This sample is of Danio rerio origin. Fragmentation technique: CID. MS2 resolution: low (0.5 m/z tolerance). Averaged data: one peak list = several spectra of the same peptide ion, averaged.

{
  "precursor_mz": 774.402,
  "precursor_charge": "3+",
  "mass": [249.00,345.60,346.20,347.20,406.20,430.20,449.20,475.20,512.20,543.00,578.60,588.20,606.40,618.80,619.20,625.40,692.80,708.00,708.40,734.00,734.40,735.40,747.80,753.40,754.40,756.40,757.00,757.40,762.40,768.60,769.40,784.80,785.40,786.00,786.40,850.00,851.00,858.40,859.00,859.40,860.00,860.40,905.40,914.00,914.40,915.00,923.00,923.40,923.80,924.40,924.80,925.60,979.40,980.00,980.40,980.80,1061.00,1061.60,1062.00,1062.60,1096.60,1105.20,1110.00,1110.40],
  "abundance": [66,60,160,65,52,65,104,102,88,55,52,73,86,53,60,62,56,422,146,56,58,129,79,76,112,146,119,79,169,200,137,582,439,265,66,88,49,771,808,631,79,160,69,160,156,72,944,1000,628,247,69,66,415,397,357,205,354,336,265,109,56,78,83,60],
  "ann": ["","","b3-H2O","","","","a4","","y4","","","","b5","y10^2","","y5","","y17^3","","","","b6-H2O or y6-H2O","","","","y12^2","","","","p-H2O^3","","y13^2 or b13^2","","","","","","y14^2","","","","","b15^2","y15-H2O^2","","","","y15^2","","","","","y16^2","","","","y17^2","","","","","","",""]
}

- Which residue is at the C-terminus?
  The residue is arginine (R).

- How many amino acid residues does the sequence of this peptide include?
  19 residues.

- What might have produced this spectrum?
  LSYLEFGQFLQELQLEHAR [0.99]

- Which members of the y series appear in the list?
  y4, y5, y10, y12, y14, y15, y16 and y17.

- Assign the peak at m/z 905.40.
  The ion at m/z 905.40 is b15^2, corresponding to the first 15 residues (LSYLEFGQFLQELQL), charge 2+.

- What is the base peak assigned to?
  m/z 923.40 is identified as y15^2, representing the last 15 residues (EFGQFLQELQLEHAR), charge 2+.

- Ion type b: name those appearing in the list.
  b5 and b15.